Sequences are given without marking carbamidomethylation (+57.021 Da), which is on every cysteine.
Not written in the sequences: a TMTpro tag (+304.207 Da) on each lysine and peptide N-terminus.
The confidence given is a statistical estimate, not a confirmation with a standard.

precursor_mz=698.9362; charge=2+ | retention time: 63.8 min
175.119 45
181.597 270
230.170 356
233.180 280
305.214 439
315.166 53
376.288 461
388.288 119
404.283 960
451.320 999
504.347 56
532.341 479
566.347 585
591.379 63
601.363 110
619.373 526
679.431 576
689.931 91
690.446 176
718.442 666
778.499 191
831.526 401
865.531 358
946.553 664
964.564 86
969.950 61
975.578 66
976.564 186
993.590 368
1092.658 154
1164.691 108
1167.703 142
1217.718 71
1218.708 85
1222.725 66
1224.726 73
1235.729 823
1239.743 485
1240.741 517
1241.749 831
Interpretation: VQSVIDK
Est. probability: 0.99
Formula: C50[13C]14H111N11[15N]4O18 | Calculated monoisotopic mass: 1395.8583 Da | Precursor error: -0.3 ppm | Bond coverage: 6 of 6 | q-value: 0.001 | Protein match: Apolipoprotein A-I (Apoa1, Q00623) | Residues: 250-256 | Taxon: Mus musculus | Order not fixed by the main ion series: none
What each peak is: intact tag = 305.21 | QSV internal = 315.17 | a1+ = 376.29 | b1+ = 404.28 | y1+ = 451.32 | a2+ = 504.35 | b2+ = 532.34 | y2+ = 566.35 | a3+ = 591.38 | b3-H2O+ = 601.36 | b3+ = 619.37 | y3+ = 679.43 | prec-H2O++ = 689.93 | a4+ = 690.45 | b4+ = 718.44 | y4+ = 778.50 | b5+ = 831.53 | y5+ = 865.53 | b6+ = 946.55 | y6-H2O+ = 975.58 | y6-NH3+ = 976.56 | y6+ = 993.59

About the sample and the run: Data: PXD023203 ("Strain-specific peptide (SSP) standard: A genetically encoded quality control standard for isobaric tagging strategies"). The sample material stems from Mus musculus. Recorded for this sample: material: liver; mixed channels: liver from 8 mouse strains (129S1/SvImJ, A/J, C57BL/6J, CAST/EiJ, NOD/ShiLtJ, NZO/HlLtJ, PWK/PhJ, WSB/EiJ). The protease here was trypsin. Measured on Orbitrap Eclipse (HCD).